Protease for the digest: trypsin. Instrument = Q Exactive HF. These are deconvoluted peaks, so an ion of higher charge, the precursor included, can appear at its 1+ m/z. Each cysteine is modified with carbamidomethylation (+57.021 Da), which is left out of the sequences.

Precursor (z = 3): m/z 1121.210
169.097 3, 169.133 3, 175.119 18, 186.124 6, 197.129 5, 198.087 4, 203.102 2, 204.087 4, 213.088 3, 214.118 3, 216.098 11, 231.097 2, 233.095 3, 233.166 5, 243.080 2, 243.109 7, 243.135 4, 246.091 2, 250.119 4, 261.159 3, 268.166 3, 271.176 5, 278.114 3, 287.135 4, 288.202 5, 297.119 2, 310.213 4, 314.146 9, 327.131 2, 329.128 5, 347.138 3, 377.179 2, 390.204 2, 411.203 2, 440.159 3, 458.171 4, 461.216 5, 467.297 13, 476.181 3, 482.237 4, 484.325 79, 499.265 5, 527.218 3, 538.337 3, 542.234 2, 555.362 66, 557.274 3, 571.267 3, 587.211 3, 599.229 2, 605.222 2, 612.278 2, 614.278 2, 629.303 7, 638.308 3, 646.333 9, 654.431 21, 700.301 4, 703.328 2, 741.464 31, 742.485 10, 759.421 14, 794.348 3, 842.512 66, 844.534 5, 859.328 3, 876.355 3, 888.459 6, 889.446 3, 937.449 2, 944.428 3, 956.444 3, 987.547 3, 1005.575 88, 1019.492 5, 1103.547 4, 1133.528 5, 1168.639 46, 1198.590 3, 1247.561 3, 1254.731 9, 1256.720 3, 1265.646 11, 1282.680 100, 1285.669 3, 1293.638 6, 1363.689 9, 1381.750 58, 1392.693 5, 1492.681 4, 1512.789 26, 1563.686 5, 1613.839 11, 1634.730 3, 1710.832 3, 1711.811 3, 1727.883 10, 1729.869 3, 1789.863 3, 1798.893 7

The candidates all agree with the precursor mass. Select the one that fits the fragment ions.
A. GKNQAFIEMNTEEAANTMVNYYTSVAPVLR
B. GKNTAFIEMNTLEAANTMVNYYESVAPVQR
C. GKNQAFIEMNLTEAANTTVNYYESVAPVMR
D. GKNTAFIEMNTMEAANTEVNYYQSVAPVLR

Choice A (GKNQAFIEMNTEEAANTMVNYYTSVAPVLR). Matched b and y ions stand at 21 for A, 2 for B, 8 for C and 7 for D.

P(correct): 0.99
Marked peaks: y1 (175.12) | y2 (288.20) | y4 (484.33) | y5 (555.36) | y6 (654.43) | y7 (741.46) | y8 (842.51) | y9 (1005.58) | y10 (1168.64) | y11 (1282.68) | y12 (1381.75) | y13 (1512.79) | y14 (1613.84) | y15 (1727.88) | b2 (186.12) | b5 (499.27) | b6 (646.33) | b7 (759.42) | b8 (888.46) | b9 (1019.49) | b13 (1492.68) | y2-NH3 (271.18) | y4-NH3 (467.30) | y5-NH3 (538.34) | y11-NH3 (1265.65) | b2-NH3 (169.10) | b4-NH3 (411.20) | b5-NH3 (482.24) | b6-NH3 (629.30) | int PV-CO (169.13) | int PV (197.13) | int NT-H2O (198.09) | int TE-CO (203.10) | int TE-H2O (213.09) | int VN (214.12) | int NT (216.10) | int TE (231.10) | int TM (233.10) | int FI-CO (233.17) | int NQ (243.11) | int IE (243.14) | int MN (246.09) | int NY-CO (250.12) | int FI (261.16) | int VAP (268.17) | int NY (278.11) | int ANT (287.14) | int PVL (310.21) | int NQA (314.15) | int MNT-H2O (329.13) | int MNT (347.14) | int FIE (390.20) | int NQAF (461.22) | int EMNT (476.18)